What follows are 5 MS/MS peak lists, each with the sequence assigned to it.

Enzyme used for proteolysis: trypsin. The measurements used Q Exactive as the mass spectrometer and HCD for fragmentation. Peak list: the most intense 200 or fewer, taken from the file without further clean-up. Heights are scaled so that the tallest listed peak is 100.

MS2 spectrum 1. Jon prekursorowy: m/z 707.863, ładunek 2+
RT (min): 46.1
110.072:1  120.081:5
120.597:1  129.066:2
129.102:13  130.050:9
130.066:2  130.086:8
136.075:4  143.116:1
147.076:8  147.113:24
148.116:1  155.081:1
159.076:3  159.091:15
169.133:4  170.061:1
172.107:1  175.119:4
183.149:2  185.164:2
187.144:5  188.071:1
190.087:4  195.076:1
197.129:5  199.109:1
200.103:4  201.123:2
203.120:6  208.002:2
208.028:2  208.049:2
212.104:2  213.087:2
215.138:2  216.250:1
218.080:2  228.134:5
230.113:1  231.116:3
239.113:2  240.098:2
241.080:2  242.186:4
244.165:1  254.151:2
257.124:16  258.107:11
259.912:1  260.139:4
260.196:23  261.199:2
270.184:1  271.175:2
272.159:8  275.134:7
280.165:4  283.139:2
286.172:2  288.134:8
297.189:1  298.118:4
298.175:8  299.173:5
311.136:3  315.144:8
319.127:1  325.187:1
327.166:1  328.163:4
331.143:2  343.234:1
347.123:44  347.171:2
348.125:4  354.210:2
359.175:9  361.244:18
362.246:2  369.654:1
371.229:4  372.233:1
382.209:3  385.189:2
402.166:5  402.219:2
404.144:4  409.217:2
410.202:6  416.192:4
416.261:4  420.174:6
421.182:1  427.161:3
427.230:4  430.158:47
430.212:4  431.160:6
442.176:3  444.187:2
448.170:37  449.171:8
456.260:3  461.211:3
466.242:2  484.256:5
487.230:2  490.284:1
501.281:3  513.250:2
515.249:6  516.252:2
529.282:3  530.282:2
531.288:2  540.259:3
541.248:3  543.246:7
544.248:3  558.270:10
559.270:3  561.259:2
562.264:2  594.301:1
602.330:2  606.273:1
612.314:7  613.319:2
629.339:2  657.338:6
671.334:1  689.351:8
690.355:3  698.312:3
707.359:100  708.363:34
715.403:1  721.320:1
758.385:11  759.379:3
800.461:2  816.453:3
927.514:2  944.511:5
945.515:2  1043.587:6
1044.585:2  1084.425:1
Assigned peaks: 147.08: y1+, 275.13: y2+, 461.21: y3+, 562.26: y4+, 758.39: y6+, 231.12: b2+, 359.18: b3+, 430.21: b4+, 487.23: b5+, 558.27: b6+, 657.34: b7+, 129.07: y1-H2O+, 130.05: y1-NH3+, 257.12: y2-H2O+, 258.11: y2-NH3+, 444.19: y3-NH3+, 544.25: y4-H2O+, 540.26: b6-H2O+, 541.25: b6-NH3+, 203.12: a2+, 402.22: a4+, 629.34: a7+, 159.09: immonium W, 559.27: b6+ iso1
Sequence: MVQAGAVPVTWQQ
Probability correct: 0.99
Matched intensity: 17%
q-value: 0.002

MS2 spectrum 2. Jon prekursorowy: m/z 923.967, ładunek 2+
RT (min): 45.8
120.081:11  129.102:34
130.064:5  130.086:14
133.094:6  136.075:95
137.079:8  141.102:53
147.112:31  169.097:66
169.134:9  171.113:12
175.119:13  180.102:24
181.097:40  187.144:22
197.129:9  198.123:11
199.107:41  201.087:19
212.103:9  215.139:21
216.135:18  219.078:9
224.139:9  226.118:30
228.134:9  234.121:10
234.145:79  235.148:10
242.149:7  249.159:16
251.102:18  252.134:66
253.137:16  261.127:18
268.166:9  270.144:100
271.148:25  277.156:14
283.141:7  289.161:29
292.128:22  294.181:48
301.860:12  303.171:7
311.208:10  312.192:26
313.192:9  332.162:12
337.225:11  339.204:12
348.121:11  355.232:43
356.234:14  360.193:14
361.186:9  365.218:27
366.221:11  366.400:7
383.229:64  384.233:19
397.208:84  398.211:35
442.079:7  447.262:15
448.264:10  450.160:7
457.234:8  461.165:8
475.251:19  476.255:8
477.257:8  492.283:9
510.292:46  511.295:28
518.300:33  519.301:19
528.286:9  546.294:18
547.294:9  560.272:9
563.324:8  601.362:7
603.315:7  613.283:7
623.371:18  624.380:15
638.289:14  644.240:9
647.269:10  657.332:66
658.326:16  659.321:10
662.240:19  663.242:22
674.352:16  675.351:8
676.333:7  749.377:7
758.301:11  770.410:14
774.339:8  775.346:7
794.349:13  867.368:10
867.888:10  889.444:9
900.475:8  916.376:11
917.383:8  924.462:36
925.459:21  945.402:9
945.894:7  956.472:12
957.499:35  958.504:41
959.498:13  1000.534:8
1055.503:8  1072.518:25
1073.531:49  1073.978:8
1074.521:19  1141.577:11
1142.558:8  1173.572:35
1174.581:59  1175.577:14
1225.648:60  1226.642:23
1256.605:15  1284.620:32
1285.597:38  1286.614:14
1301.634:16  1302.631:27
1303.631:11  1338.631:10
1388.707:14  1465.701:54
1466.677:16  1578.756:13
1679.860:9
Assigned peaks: 147.11: y1+, 234.15: y2+, 397.21: y3+, 510.29: y4+, 623.37: y5+, 900.48: y7+, 957.50: y8+, 1072.52: y9+, 1173.57: y10+, 1301.63: y11+, 169.10: b2+, 270.14: b3+, 383.23: b4+, 546.29: b5+, 674.35: b6+, 129.10: y1-H2O+, 130.09: y1-NH3+, 216.14: y2-H2O+, 492.28: y4-H2O+, 1055.50: y9-NH3+, 1284.62: y11-NH3+, 252.13: b3-H2O+, 365.22: b4-H2O+, 528.29: b5-H2O+, 657.33: b6-NH3+, 141.10: a2+, 242.15: a3+, 355.23: a4+, 518.30: a5+, 171.11: int PT-CO, 181.10: int PT-H2O, 187.14: int TL-CO, 197.13: int TL-H2O, 199.11: int PT, 215.14: int TL, 249.16: int LY-CO, 251.10: int YS, 277.16: int LY, 292.13: int YQ, 294.18: int PTL-H2O, 312.19: int PTL, 450.16: int N(+0.98)GNY, 475.25: int PTLY, 603.32: int PTLYQ, 136.08: immonium Y, 137.08: immonium Y iso1, 235.15: y2+ iso1, 253.14: b3-H2O+ iso1, 271.15: b3+ iso1, 313.19: int PTL iso1, 356.23: a4+ iso1, 366.22: b4-H2O+ iso1, 384.23: b4+ iso1, 398.21: y3+ iso1, 476.26: int PTLY iso1, 511.30: y4+ iso1, 519.30: a5+ iso1, 547.29: b5+ iso1, 675.35: b6+ iso1, 958.50: y8+ iso1
Sequence: APTLYQTN(+0.98)GNYLLYSK
Probability correct: 0.98
Matched intensity: 58%
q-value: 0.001

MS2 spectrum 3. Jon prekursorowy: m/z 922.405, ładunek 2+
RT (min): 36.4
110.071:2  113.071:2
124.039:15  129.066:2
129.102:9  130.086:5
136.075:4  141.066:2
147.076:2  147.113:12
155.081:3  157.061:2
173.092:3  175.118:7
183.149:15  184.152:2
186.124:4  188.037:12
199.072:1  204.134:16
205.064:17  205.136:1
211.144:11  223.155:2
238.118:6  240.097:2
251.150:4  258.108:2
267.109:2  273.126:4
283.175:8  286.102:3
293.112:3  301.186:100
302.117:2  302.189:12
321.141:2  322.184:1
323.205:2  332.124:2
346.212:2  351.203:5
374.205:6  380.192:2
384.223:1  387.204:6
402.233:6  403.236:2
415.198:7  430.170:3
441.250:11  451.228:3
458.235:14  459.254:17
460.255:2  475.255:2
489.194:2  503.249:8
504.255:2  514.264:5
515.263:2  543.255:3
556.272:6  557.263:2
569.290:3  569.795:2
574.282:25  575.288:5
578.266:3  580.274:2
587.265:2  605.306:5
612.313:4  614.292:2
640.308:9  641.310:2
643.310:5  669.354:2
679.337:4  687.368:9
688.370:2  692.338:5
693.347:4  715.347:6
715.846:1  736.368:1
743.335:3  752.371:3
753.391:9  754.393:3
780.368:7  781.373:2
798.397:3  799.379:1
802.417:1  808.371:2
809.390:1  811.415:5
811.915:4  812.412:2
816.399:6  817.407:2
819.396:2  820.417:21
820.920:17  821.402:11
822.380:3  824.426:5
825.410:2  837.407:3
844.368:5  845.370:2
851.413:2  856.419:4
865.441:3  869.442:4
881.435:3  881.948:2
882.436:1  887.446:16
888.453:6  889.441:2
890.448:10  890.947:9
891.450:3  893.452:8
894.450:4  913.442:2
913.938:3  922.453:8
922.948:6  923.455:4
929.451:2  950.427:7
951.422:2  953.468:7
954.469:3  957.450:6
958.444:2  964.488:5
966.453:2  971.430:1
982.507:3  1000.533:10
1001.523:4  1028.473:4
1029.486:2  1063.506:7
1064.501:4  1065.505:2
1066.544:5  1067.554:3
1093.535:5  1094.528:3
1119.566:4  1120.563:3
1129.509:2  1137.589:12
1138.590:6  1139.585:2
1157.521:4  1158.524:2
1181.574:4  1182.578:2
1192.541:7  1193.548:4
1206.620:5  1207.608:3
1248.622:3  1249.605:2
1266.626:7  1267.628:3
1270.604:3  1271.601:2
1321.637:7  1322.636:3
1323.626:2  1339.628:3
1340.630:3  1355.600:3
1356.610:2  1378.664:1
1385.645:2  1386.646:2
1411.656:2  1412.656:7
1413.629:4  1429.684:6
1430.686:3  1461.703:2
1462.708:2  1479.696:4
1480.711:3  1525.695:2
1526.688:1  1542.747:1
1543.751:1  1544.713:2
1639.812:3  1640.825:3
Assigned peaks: 175.12: y1+, 458.24: y4+, 605.31: y5+, 692.34: y6+, 950.43: y8+, 1063.51: y9+, 1192.54: y10+, 1355.60: y11+, 1412.66: y12+, 489.19: b5+, 157.06: b2-H2O+, 286.10: b3-H2O+, 147.08: a2+, 136.08: immonium Y, 693.35: y6+ iso1, 951.42: y8+ iso1, 1064.50: y9+ iso1, 1065.51: y9+ iso2, 1193.55: y10+ iso1, 1356.61: y11+ iso1
Sequence: SSEQGYELEESFPADR
Probability correct: 0.90
Matched intensity: 9%
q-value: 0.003

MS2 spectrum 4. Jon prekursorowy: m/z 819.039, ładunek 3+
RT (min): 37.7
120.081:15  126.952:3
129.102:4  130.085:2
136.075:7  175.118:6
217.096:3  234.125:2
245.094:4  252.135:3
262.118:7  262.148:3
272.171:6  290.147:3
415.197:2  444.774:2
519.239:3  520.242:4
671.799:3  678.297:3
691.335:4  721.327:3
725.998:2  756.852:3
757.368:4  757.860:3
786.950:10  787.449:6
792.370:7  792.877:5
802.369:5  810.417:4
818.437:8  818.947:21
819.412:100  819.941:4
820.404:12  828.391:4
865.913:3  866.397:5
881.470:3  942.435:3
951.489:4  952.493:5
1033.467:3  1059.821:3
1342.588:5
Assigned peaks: 175.12: y1+, 262.15: y2+, 691.34: y6+, 828.39: y7+, 942.44: y8+, 1342.59: y11+, 671.80: y11++, 721.33: y12++, 756.85: y13++, 792.37: y14++, 1033.47: y18++, 262.12: b2+, 245.09: b2-NH3+, 234.13: a2+, 290.15: int FAA, 120.08: immonium F, 136.08: immonium Y, 792.88: y14++ iso1
Sequence: FNQGDYFAAVEDK(+27.99)NHSENVSR
Probability correct: 0.85
Matched intensity: 27%
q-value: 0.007

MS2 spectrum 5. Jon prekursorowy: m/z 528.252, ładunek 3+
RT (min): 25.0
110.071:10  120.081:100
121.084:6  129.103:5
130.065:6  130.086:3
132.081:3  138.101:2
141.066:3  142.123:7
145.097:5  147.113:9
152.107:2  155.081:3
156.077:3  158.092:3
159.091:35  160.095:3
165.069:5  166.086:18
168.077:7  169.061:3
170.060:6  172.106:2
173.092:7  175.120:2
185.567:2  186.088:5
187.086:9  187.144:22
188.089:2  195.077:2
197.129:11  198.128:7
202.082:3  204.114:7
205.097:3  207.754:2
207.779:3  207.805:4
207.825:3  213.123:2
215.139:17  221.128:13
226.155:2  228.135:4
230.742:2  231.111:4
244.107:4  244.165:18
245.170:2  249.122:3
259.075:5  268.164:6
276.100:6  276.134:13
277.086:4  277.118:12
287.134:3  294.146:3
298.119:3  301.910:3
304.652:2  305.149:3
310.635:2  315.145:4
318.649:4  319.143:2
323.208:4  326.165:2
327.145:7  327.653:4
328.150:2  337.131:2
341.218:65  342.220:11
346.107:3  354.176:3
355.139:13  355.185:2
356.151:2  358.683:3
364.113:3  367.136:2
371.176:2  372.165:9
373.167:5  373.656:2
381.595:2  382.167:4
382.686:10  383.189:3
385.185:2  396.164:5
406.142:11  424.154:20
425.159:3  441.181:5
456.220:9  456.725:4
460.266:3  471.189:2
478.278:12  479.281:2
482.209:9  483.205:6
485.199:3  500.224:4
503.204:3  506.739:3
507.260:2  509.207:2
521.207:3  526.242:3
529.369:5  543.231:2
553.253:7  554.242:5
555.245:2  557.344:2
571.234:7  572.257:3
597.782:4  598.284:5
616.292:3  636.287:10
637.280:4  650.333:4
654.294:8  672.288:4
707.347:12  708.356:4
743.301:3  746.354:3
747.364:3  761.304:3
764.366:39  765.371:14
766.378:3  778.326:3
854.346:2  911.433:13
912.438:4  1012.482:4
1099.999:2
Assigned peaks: 147.11: y1+, 244.17: y2+, 341.22: y3+, 478.28: y4+, 650.33: y6+, 707.35: y7+, 354.18: y7++, 764.37: y8+, 382.69: y8++, 911.43: y9+, 456.22: y9++, 1012.48: y10+, 506.74: y10++, 186.09: b2+, 372.17: b3+, 500.22: b4+, 129.10: y1-H2O+, 130.09: y1-NH3+, 226.16: y2-H2O+, 323.21: y3-H2O+, 460.27: y4-H2O+, 746.35: y8-H2O+, 597.78: y12-NH3++, 168.08: b2-H2O+, 169.06: b2-NH3+, 355.14: b3-NH3+, 482.21: b4-H2O+, 553.25: b5-H2O+, 554.24: b5-NH3+, 654.29: b6-H2O+, 158.09: a2+, 145.10: int AT-CO, 155.08: int AT-H2O, 173.09: int AT, 205.10: int FG, 221.13: int TF-CO, 231.11: int TF-H2O, 244.11: int GW, 249.12: int TF, 315.15: int WQ, 367.14: int GGDH, 110.07: immonium H, 120.08: immonium F, 159.09: immonium W, 121.08: immonium F iso1, 160.10: immonium W iso1, 245.17: y2+ iso1, 342.22: y3+ iso1, 373.17: b3+ iso1, 383.19: y8++ iso1, 456.73: y9++ iso1, 479.28: y4+ iso1, 555.25: b5-NH3+ iso1, 598.28: y12-NH3++ iso1, 708.36: y7+ iso1, 747.36: y8-H2O+ iso1, 765.37: y8+ iso1, 766.38: y8+ iso2, 912.44: y9+ iso1
Sequence: QGWQATFGGGDHPPK
Probability correct: 0.99
Matched intensity: 59%
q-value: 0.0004